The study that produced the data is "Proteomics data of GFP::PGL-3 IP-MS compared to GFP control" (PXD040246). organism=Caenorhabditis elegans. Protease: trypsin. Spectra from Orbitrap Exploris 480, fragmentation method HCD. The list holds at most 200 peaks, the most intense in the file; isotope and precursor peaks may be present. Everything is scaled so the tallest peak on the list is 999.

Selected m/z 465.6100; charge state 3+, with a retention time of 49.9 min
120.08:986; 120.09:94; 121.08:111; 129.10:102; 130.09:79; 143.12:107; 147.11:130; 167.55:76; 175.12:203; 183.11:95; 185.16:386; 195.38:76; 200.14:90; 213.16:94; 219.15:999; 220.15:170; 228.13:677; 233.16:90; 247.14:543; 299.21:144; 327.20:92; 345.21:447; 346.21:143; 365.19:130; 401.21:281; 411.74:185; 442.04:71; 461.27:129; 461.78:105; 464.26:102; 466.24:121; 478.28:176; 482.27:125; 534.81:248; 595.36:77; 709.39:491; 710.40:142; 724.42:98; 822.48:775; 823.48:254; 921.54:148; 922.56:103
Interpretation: GGLVFVINLHPTK (prob. 99%)
Elemental formula: C66H107N17O16
Calculated mass: 1393.8082 Da
Matched intensity: 84%
Bond coverage: 9 of 12
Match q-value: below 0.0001
Protein's organism: Caenorhabditis elegans
Neutral mass: 1393.808 Da
Fragment annotation:
120.08 F immonium
121.08 F immonium isotope
129.10 y1-H2O
130.09 y1-NH3
147.11 y1
185.16 int. LV-CO
200.14 a3
213.16 int. LV
219.15 int. VF-CO
220.15 int. VF-CO isotope
228.13 b3
247.14 int. VF
299.21 a4
327.20 b4
345.21 y3
346.21 int. VFV
365.19 int. NLH
411.74 y7++
461.27 y8++
461.78 y8++ isotope
478.28 int. INLH
482.27 y4
534.81 y9++
595.36 y5
709.39 y6
710.40 y6 isotope
822.48 y7
823.48 y7 isotope
921.54 y8